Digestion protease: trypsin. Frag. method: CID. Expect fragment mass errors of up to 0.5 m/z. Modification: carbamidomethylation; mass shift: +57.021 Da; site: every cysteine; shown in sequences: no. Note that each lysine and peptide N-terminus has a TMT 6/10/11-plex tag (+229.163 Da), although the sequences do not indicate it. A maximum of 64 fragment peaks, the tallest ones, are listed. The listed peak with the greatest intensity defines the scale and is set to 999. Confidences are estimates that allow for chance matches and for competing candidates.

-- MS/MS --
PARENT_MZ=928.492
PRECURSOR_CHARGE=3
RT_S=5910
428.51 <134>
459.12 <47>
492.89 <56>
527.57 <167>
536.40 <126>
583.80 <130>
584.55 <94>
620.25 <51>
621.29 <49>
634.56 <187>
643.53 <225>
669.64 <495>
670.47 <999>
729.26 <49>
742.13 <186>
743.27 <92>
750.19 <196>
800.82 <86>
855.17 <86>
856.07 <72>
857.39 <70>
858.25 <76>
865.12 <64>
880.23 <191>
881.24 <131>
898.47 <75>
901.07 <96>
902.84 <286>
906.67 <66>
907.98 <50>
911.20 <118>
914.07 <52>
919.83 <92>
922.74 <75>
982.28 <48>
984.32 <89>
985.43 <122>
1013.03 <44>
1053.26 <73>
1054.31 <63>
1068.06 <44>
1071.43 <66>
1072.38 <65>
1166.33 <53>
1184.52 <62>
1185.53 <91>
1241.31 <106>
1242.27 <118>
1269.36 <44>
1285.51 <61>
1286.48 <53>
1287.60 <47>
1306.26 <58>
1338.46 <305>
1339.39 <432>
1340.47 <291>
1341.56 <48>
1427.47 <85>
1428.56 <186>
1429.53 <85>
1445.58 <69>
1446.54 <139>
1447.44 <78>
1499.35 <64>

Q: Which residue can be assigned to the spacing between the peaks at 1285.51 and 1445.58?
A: Delta = 160.07; match: cysteine (C) with carbamidomethylation (residue mass 160.03).

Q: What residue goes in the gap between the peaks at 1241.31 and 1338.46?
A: The separation is 97.15, consistent with proline (P) at residue mass 97.05.

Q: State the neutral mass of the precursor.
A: Taking the proton mass 1.00728 off the m/z and then multiplying by 3 gives 2782.454 Da.

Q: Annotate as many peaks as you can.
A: 643.53 [y(16)+++ or b(10)++], 669.64 [y(11)++], 742.13 [b(5)], 743.27 [b(5) isotope], 750.19 [y(12)++], 800.82 [y(13)++], 855.17 [b(6)], 880.23 [y(7)], 881.24 [y(7) isotope], 984.32 [b(7)], 1071.43 [b(8)], 1184.52 [b(9)], 1185.53 [y(20)++], 1241.31 [y(10)], 1242.27 [y(21)++], 1285.51 [b(10)], 1286.48 [b(10) isotope], 1338.46 [y(11)], 1427.47 [b(11)-H2O], 1428.56 [b(11)-NH3], 1429.53 [b(11)-NH3 isotope], 1445.58 [b(11)]

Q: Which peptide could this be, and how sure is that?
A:
1. ALQSLLESLTCPPYTPTQHLER (confidence 99%)

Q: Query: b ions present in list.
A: b5, b6, b7, b8, b9, b10 and b11.

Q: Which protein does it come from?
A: CYFIP-related Rac1 interactor A (Cyria, Q8BHZ0), residues 102 to 123.